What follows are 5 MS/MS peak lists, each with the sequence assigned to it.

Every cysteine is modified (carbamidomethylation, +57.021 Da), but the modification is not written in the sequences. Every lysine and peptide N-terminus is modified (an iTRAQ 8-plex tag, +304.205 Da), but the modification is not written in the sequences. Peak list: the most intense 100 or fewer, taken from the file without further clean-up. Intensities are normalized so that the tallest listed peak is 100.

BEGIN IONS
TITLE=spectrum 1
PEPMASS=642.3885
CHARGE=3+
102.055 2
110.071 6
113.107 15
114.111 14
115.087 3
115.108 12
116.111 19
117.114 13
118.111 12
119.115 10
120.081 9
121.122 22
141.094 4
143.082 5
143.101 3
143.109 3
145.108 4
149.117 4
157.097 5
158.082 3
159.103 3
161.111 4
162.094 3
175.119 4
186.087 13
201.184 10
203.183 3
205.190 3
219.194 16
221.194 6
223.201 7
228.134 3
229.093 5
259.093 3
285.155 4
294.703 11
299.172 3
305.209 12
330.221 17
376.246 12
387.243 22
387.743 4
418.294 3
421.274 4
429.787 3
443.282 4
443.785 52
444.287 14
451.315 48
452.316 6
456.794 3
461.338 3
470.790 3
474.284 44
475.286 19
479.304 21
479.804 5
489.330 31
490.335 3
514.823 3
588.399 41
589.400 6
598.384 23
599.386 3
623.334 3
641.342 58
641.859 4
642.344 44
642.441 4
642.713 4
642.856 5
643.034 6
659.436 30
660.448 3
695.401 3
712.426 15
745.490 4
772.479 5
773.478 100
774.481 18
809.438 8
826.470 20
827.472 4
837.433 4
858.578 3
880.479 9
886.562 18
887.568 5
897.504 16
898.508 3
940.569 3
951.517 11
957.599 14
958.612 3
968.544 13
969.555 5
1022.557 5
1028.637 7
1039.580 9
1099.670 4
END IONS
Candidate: ALVANLAAANNFK - 0.99
Elemental formula: C73[13C]14H145N23[15N]2O23; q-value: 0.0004; Taxon: Phaeodactylum tricornutum; Residues the ladder does not order: none
Peaks accounted for:
ion	m/z
reporter	113.107
reporter	114.111
int(AA-CO)	115.087
reporter	115.108
reporter	116.111
reporter	117.114
reporter	118.111
reporter	119.115
reporter	121.122
int(AA)	143.082
int(AN)	186.087
int(NL)	228.134
int(NN)	229.093
int(VAN)	285.155
int(ANL)	299.172
tag ion	305.209
b1	376.246
y1	451.315
y1 isotope	452.316
a2	461.338
b2	489.330
b2 isotope	490.335
b3	588.399
b3 isotope	589.400
y2	598.384
y2 isotope	599.386
b4	659.436
y3-NH3	695.401
y3	712.426
b5	773.478
b5 isotope	774.481
y4-NH3	809.438
y4	826.470
y4 isotope	827.472
y5-NH3	880.479
b6	886.562
b6 isotope	887.568
y5	897.504
y5 isotope	898.508
b7-NH3	940.569
y6-NH3	951.517
b7	957.599
y6	968.544
y6 isotope	969.555
y7-NH3	1022.557
b8	1028.637
y7	1039.580
b9	1099.670

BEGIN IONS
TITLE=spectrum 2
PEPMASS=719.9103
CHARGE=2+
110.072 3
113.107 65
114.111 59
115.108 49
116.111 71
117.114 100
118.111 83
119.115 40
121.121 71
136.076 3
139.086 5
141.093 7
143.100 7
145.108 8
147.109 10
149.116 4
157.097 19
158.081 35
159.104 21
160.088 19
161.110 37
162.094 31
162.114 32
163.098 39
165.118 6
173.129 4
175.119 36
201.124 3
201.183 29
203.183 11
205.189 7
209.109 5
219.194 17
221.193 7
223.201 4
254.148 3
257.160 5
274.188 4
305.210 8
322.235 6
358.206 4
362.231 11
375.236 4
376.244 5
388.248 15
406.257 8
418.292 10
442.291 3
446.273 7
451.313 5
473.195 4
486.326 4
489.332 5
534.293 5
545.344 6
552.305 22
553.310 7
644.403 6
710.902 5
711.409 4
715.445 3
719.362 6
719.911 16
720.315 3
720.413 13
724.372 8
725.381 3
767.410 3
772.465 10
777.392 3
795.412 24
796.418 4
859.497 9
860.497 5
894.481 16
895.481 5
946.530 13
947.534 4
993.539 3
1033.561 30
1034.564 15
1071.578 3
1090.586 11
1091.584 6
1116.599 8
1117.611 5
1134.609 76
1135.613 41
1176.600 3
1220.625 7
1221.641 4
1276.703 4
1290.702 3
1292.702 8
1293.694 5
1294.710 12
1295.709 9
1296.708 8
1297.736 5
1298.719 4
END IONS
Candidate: TSSSGAVVATVR - 0.99
Elemental formula: C53[13C]7H107N18[15N]O21; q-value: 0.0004; Taxon: Phaeodactylum tricornutum; Residues the ladder does not order: none
Peaks accounted for:
ion	m/z
reporter	113.107
reporter	114.111
reporter	115.108
reporter	116.111
reporter	117.114
reporter	118.111
reporter	119.115
reporter	121.121
y1	175.119
y2-NH3	257.160
y2	274.188
tag ion	305.210
y3-NH3	358.206
y3	375.236
b1	406.257
y4	446.273
y5	545.344
y6	644.403
precursor-H2O^2+	710.902
precursor-H2O^2+ isotope	711.409
y7	715.445
precursor^2+	719.911
precursor^2+ isotope	720.413
b5	724.372
b5 isotope	725.381
y8	772.465
b6-H2O	777.392
b6	795.412
b6 isotope	796.418
y9	859.497
y9 isotope	860.497
b7	894.481
b7 isotope	895.481
y10	946.530
y10 isotope	947.534
b8	993.539
y11	1033.561
y11 isotope	1034.564

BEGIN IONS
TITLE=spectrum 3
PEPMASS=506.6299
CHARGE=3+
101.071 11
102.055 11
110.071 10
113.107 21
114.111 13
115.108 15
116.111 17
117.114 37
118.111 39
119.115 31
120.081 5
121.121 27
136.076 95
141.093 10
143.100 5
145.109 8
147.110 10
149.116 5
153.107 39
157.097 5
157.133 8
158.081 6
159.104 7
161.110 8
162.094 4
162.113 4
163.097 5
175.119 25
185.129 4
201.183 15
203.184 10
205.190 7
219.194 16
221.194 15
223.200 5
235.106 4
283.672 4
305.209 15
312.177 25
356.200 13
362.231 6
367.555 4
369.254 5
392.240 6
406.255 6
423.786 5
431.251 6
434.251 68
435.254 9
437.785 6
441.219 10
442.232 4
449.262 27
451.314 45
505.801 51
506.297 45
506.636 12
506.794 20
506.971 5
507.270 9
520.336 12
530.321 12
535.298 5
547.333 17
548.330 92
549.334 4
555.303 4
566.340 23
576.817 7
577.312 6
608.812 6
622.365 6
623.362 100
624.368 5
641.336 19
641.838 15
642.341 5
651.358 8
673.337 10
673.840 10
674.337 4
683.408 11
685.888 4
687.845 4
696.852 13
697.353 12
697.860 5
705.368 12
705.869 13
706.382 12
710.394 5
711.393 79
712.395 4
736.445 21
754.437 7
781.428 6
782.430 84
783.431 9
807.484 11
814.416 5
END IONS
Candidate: GSVYALGDK - 0.99
Elemental formula: C54[13C]14H112N16[15N]2O20; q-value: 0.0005; Taxon: Phaeodactylum tricornutum; Residues the ladder does not order: none
Peaks accounted for:
ion	m/z
reporter	113.107
reporter	114.111
reporter	115.108
reporter	116.111
reporter	117.114
reporter	118.111
reporter	119.115
reporter	121.121
imm. Y	136.076
int(AL-CO)	157.133
int(AL)	185.129
int(YA)	235.106
y2^2+	283.672
tag ion	305.209
b1	362.231
b2-H2O	431.251
b2	449.262
y1	451.314
a3	520.336
b3-H2O	530.321
b3	548.330
b3 isotope	549.334
y2	566.340
y3	623.362
y3 isotope	624.368
b4	711.393
b4 isotope	712.395
y4	736.445
a5	754.437
b5	782.430
b5 isotope	783.431
y5	807.484

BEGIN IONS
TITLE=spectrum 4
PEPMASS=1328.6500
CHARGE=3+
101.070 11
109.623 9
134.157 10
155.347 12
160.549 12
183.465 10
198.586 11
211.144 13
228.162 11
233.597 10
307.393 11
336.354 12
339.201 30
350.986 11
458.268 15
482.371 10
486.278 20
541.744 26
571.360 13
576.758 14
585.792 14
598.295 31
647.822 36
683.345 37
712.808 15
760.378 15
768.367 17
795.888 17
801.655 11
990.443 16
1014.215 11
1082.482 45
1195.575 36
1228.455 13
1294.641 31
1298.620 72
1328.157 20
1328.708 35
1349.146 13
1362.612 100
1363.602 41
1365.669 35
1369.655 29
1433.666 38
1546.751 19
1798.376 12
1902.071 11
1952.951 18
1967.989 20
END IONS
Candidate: GAM[Oxidation]DNCIIVAATASDAAPLQFLAPYTGAAM[Oxidation]GEFFR - 0.90
Elemental formula: C169[13C]7H271N44[15N]O54S3; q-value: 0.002; Residues the ladder does not order: G1-I7, A11-A17, P18-F21, P24-G31, E32-R35
Peaks accounted for:
ion	m/z
imm. Q	101.070
int(PLQ)	339.201
y4	598.295
b7	1082.482
b8	1195.575
b9	1294.641
y12-CH4SO	1298.620
y12	1362.612
b10	1365.669
y13-CH4SO	1369.655
y13	1433.666
y14	1546.751
b17	1952.951
y18-CH4SO	1967.989

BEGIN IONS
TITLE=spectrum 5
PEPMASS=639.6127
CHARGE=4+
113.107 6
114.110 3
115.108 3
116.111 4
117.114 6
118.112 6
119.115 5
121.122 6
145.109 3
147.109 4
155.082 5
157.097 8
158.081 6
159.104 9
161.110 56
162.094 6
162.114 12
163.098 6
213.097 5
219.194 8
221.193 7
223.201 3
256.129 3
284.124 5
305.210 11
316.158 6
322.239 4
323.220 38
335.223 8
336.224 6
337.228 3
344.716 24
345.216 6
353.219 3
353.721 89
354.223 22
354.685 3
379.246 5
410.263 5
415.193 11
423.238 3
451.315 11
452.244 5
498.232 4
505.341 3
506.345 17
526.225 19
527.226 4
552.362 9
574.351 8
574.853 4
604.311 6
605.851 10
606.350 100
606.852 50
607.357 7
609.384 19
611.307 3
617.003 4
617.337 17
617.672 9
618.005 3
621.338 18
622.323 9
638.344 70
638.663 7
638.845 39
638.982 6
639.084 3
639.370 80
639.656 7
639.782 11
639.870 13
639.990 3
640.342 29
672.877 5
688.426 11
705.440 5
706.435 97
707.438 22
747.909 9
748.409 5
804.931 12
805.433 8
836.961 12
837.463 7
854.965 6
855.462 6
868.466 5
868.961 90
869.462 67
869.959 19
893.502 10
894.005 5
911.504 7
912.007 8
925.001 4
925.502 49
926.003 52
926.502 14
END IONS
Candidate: M[Oxidation]AQGAKPGEGGQLPGTK - 0.99
Elemental formula: C89[13C]21H187N30[15N]3O33S; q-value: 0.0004; Taxon: Phaeodactylum tricornutum; Residues the ladder does not order: A2-K6, P7-E9
Peaks accounted for:
ion	m/z
reporter	113.107
reporter	114.110
reporter	115.108
reporter	116.111
reporter	117.114
reporter	118.112
reporter	119.115
reporter	121.122
int(PG)	155.082
int(PGT)	256.129
int(PGE)	284.124
tag ion	305.210
y4-H2O^2+	344.716
y4-H2O^2+ isotope	345.216
y4^2+	353.721
y4^2+ isotope	354.223
y5^2+	410.263
y1	451.315
b1	452.244
int(PGEGGQ)	526.225
int(PGEGGQ) isotope	527.226
y2	552.362
b6^2+	606.350
b6^2+ isotope	606.852
b6^2+ 2nd isotope	607.357
y3	609.384
y11^2+	672.877
y4-H2O	688.426
y4	706.435
y4 isotope	707.438
b9^2+	747.909
b9^2+ isotope	748.409
b11^2+	804.931
b11^2+ isotope	805.433
b12^2+	868.961
b12^2+ isotope	869.462
b12^2+ 2nd isotope	869.959
b13^2+	925.502
b13^2+ isotope	926.003
b13^2+ 2nd isotope	926.502

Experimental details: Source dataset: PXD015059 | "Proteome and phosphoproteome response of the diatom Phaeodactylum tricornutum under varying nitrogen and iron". The sample was prepared from Phaeodactylum tricornutum. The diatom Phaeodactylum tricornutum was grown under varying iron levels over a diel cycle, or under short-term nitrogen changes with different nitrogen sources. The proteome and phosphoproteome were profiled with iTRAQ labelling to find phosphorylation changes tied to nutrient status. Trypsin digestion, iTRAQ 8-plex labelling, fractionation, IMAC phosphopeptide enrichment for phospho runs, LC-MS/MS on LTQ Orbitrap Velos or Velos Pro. The proteins were cleaved with trypsin. These spectra were measured on LTQ Orbitrap Velos.